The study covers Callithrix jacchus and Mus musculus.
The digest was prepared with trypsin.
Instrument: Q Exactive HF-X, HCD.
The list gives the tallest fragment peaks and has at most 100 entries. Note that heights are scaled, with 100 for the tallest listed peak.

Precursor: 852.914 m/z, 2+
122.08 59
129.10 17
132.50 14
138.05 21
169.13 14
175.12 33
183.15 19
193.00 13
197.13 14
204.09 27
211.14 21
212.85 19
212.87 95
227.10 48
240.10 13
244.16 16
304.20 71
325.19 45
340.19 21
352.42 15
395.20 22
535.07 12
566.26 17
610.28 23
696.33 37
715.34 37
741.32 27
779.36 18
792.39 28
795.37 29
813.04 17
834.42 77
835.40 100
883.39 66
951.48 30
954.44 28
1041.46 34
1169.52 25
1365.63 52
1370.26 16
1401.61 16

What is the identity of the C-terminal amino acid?
R, arginine.

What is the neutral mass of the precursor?
Computed: 1703.813 Da. Method: (m/z − 1.00728) × 2.

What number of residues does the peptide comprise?
The peptide has 15 residues.

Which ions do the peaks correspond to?
y1 175.12
a2 183.15
b2 211.14
int PVQ 325.19
b3 340.19
y7 883.39
y8 954.44
y9 1041.46
y10 1169.52
y12 1365.63

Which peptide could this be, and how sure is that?
* IPEPVQSAPEEESHR 99%

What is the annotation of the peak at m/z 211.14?
Ion b2 is the peak at m/z 211.14: the first 2 residues (IP), charge 1+.

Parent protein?
Ankyrin-2 isoform 1 (ANK2, U3FYB0, Callithrix jacchus), residues 2103 to 2117.

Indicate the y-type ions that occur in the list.
y1, y7, y8, y9, y10 and y12.